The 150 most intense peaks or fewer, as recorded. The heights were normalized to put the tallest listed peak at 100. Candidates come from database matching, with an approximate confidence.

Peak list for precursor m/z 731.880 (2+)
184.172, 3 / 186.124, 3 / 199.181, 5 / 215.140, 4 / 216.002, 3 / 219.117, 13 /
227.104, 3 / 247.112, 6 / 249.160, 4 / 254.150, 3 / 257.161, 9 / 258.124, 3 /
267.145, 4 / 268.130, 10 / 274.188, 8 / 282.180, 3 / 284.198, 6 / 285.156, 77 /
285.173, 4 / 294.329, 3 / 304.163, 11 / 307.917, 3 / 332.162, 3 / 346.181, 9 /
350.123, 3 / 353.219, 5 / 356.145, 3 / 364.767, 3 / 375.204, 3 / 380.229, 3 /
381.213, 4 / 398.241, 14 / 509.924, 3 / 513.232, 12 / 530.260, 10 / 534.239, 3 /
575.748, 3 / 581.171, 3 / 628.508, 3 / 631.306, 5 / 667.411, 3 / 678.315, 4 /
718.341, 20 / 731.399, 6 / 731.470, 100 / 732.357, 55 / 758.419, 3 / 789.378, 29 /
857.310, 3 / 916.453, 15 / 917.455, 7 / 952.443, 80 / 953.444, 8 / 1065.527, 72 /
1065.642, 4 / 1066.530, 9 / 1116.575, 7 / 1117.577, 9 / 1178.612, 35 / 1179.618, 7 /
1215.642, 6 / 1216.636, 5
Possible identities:
1. NGLIIYASTPEER 0.99
Elemental formula: C64H103N17O22
Theoretical neutral mass: 1461.7464 Da
Intensity explained: 56%
Organism: Chlorobaculum tepidum
Ions assigned: 304.163 -> y2, 530.260 -> y4, 631.306 -> y5, 718.341 -> y6, 789.378 -> y7, 952.443 -> y8, 1065.527 -> y9, 1178.612 -> y10, 285.156 -> b3, 398.241 -> b4, 513.232 -> y4-NH3, 267.145 -> b3-H2O, 268.130 -> b3-NH3, 380.229 -> b4-H2O, 381.213 -> b4-NH3, 257.161 -> a3, 227.104 -> int. PE, 284.198 -> int. GLI, 356.145 -> int. PEE, 953.444 -> y8 isotope, 1066.530 -> y9 isotope, 1179.618 -> y10 isotope

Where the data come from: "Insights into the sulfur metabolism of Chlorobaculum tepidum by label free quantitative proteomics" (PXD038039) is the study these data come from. Sample species: Chlorobaculum tepidum TLS. Sample details: material: whole cell lysate; time: 20 hours post incubation. Enzyme: trypsin. The spectra were recorded with HCD fragmentation.